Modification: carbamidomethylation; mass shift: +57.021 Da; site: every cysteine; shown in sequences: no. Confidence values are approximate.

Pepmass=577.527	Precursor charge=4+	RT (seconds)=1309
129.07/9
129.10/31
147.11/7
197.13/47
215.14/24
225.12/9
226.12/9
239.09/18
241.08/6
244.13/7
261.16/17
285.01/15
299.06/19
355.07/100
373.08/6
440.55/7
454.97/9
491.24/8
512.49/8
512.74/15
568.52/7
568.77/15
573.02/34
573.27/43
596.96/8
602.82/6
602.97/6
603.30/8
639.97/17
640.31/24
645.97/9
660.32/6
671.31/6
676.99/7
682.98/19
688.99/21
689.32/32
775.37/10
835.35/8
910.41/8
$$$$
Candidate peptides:
- EIEEEKTEDKLKDNDTENK, 99%
Formula: C94H155N25O42 | Monoisotopic mass: 2306.0761 Da | Explained intensity: 53% | Cleavages seen: 11 of 18 | Protein: AT-rich interactive domain-containing protein 4A (ARID4A, P29374)
Assignments: 129.10 y1-18 | 147.11 y1 | 215.14 a2 | 225.12 b2-18 | 244.13 y2-17 | 261.16 y2 | 440.55 y11(3+) | 491.24 y4 | 573.02 p-18(4+) | 573.27 p-17(4+) | 602.82 y10(2+) | 602.97 y15(3+) | 603.30 y15(3+) isotope | 639.97 b16(3+) | 640.31 b16(3+) isotope | 645.97 y16(3+) | 660.32 y11(2+) | 682.98 b17(3+) | 688.99 y17(3+) | 689.32 y17(3+) isotope | 775.37 y13(2+) | 835.35 y7

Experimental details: Derived from Homo sapiens. Protease for the digest: trypsin. Fragment ions were generated by HCD.